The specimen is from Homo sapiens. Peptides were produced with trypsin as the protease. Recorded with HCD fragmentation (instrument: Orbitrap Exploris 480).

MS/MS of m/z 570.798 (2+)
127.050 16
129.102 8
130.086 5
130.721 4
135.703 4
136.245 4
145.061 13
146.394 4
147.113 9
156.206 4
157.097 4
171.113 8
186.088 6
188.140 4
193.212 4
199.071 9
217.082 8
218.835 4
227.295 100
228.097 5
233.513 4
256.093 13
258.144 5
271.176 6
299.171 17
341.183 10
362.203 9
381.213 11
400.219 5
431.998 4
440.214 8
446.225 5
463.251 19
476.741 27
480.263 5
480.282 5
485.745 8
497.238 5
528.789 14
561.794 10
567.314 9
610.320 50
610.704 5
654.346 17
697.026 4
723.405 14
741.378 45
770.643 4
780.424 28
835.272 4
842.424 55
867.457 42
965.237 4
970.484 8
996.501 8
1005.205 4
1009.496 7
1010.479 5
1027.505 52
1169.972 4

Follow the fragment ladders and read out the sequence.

The precursor at m/z 570.798 with charge 2+ has a neutral mass of 1139.581 Da.

y series, reading in from the C-terminus, initial value water plus a proton (19.018):
y1 147.113: +128.095 = K
y3 381.213: +234.100 = a gap, perhaps A + Y, or F + S, or H + P
y4 480.282: +99.069 = V
y5 567.314: +87.032 = S
y6 654.346: +87.032 = S
y7 741.378: +87.032 = S
y8 842.424: +101.046 = T
y9 970.484: +128.060 = Q
y10 1027.505: +57.021 = G
Last y -> MH+ (whole peptide): 113.08 = L/I

b ladder, starting at 1.007 for a proton, read from the N-terminus:
b2 171.113: +170.106 = a gap, perhaps A + V, or G + L/I
b3 299.171: +128.058 = Q
b4 400.219: +101.048 = T

Result: LGQTSSSV<gap 234.100>K, incomplete where a mass is shown. Mass does not tell L from I, so L stands for either.

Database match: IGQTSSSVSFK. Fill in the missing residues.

234.100 = SF (calculated 234.100)
Peptide mass: 1139.582 Da (calculated).

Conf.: very strong, 99%
Annotated peaks:
y1-H2O	129.102
y1-NH3	130.086
y1	147.113
b2	171.113
GQ internal	186.088
a3	271.176
b3	299.171
y3	381.213
b4	400.219
y4-NH3	463.251
y9-H2O(2+)	476.741
y4	480.282
y9(2+)	485.745
parent-H2O(2+)	561.794
y5	567.314
y6	654.346
y7	741.378
y8	842.424
y9	970.484
y10-H2O	1009.496
y10-NH3	1010.479
y10	1027.505
Looks chimeric with: GSESGIFTNTK (2+, m/z 570.78): b2 145.061, y3 362.203, y5 610.320, y6 723.405, y7 780.424, y8 867.457, y9 996.501